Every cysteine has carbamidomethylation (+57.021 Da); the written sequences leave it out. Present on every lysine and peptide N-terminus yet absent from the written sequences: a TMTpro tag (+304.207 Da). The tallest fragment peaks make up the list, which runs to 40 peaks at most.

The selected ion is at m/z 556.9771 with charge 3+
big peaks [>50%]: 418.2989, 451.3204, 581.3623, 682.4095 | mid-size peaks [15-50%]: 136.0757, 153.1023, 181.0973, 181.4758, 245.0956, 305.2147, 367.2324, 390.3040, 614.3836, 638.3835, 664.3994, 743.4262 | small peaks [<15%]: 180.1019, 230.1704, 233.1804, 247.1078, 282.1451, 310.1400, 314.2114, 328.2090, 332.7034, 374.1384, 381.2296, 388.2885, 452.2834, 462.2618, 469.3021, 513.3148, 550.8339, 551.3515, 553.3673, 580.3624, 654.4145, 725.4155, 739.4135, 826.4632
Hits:
1) IYTPM[+15.9949]EYK	99%
PTMs: oxidation on M5; Molecular formula: C65[13C]14H123N11[15N]4O21S; Theoretical neutral mass: 1667.9090 Da; Share of listed intensity explained: 72%; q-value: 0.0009; From protein: Isocitrate dehydrogenase [NAD] subunit, mitochondrial (Idh3b, Q91VA7); Precursor neutral mass: 1667.909 Da; Stretches of unproven order: P4-M5
Ion assignments: 136.0757: immonium Y, 245.0956: internal PM[+15.9949], 305.2147: intact tag, 374.1384: internal PM[+15.9949]E, 390.3040: a1+, 418.2989: b1+, 451.3204: y1+, 553.3673: a2+, 581.3623: b2+, 614.3836: y2+, 654.4145: a3+, 664.3994: b3-H2O+, 682.4095: b3+, 725.4155: y3-H2O+, 743.4262: y3+, 826.4632: y4-CH4SO+

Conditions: Species listed for the study: Homo sapiens and Mus musculus. Experimental condition: run type: fraction series; material: hippocampus; tmt channels: wild type and Crbn knockout mice (4 each); fraction: 14. Enzyme used for proteolysis: trypsin. Run on Orbitrap Eclipse, fragmented with HCD.